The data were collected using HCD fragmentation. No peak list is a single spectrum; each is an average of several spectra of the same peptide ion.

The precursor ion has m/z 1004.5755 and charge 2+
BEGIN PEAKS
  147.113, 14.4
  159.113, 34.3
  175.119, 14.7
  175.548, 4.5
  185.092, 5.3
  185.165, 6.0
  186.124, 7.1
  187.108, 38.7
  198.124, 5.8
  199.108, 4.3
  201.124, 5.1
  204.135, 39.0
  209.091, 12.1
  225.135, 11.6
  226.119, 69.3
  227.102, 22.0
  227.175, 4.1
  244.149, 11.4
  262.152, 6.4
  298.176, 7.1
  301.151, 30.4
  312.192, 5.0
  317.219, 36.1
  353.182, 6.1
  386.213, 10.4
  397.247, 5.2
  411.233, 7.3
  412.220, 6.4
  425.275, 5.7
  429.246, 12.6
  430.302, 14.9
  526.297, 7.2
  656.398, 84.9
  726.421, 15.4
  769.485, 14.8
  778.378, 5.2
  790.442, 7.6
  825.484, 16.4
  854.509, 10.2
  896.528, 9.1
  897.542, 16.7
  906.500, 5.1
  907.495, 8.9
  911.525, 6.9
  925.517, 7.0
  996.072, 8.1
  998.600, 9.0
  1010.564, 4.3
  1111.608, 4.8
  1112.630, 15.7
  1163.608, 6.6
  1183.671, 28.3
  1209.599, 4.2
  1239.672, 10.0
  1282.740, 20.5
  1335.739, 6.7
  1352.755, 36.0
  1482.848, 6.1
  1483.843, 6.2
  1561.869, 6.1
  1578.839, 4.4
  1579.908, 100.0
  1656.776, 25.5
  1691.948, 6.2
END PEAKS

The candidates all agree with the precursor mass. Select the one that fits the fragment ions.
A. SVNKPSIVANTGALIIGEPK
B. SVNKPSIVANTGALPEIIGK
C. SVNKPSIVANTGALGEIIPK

SVNKPSIVANTGALPEIIGK, listed as B. Matched b and y fragment ions: 24 for A, 28 for B and 24 for C.

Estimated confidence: confident, 99%
Ions assigned: {"y1+": 147.113, "a2+": 159.113, "int. PS": 185.092, "y2-H2O+": 186.124, "b2+": 187.108, "int. PE-CO": 199.108, "int. SI": 201.124, "y2+": 204.135, "int. PE-H2O": 209.091, "int. PE": 227.102, "int. II": 227.175, "int. PSI": 298.176, "b3+": 301.151, "y3+": 317.219, "int. PSIV": 397.247, "b4-H2O+": 411.233, "b4-NH3+": 412.220, "b4+": 429.246, "y4+": 430.302, "b5+": 526.297, "y6+": 656.398, "b7+": 726.421, "y7+": 769.485, "b8+": 825.484, "y17++": 854.509, "b9+": 896.528, "y9+": 897.542, "y18++": 911.525, "prec-NH3++": 996.072, "y10+": 998.600, "b10+": 1010.564, "b11+": 1111.608, "y11+": 1112.630, "y12+": 1183.671, "b13+": 1239.672, "y13+": 1282.740, "b14-NH3+": 1335.739, "b14+": 1352.755, "y15+": 1482.848, "y15+ M+1": 1483.843, "b16+": 1578.839, "y16+": 1579.908, "b17+": 1691.948}